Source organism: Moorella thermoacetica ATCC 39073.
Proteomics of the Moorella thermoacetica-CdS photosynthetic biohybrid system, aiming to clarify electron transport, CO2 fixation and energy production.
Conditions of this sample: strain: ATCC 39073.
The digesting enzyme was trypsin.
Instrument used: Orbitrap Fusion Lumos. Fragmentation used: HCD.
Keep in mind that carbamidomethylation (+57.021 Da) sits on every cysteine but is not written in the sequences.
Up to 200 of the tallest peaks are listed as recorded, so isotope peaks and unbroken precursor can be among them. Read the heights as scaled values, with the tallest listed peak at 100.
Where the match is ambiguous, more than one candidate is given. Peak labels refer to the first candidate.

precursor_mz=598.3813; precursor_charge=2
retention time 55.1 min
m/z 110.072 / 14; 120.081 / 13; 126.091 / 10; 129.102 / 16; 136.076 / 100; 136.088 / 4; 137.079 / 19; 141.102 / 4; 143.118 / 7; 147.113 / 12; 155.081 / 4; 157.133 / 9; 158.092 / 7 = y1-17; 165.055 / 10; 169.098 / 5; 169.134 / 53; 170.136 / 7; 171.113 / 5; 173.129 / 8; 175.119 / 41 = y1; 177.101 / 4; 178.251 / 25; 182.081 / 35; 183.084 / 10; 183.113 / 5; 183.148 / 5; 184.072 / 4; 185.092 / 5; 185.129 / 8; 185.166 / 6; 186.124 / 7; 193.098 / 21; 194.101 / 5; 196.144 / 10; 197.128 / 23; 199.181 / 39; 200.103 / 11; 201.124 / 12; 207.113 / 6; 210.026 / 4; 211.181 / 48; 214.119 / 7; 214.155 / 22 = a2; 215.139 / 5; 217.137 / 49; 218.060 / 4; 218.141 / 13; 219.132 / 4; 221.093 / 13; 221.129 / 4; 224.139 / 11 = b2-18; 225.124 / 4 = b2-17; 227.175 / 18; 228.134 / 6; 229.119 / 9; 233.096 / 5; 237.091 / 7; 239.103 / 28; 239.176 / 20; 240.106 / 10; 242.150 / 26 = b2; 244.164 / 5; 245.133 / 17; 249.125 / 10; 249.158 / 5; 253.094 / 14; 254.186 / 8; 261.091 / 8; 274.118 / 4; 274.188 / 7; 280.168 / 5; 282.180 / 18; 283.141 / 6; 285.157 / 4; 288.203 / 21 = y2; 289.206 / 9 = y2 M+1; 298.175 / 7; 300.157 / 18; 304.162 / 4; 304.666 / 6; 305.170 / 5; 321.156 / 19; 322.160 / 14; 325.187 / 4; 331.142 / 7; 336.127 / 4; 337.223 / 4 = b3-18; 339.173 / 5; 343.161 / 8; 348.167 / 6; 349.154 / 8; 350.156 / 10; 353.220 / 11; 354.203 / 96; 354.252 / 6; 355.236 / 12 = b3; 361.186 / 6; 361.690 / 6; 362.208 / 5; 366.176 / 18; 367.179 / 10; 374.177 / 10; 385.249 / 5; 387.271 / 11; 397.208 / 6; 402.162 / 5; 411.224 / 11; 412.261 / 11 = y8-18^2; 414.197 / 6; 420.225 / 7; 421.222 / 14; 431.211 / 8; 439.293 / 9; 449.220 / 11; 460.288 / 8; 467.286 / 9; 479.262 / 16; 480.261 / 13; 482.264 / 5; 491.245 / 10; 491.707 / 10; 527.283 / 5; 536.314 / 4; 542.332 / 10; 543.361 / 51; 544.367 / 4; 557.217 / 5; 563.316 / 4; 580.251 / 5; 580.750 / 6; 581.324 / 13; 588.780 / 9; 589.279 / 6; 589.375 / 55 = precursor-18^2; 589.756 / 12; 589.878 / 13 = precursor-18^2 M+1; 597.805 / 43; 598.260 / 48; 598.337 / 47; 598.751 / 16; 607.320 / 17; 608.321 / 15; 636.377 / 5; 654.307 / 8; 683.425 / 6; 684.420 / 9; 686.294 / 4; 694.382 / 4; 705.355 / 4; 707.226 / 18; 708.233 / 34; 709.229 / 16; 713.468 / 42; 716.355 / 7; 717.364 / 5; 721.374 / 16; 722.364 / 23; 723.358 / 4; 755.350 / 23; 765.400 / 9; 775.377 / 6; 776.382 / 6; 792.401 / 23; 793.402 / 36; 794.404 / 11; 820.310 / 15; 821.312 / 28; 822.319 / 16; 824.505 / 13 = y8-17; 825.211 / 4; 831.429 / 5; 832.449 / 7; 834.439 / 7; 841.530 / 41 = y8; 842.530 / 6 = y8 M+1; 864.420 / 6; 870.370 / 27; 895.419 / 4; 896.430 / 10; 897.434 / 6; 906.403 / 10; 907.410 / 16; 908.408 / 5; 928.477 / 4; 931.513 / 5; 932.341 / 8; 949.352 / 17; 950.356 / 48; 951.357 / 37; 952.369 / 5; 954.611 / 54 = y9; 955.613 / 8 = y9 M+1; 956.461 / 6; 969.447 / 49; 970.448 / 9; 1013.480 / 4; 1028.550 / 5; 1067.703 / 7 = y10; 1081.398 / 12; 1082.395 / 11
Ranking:
1. QLLKLPGGTIR: 90%
Formula: C54H98N16O14
Share of listed intensity explained: 13%
Residues whose order the peaks leave open: K4-T9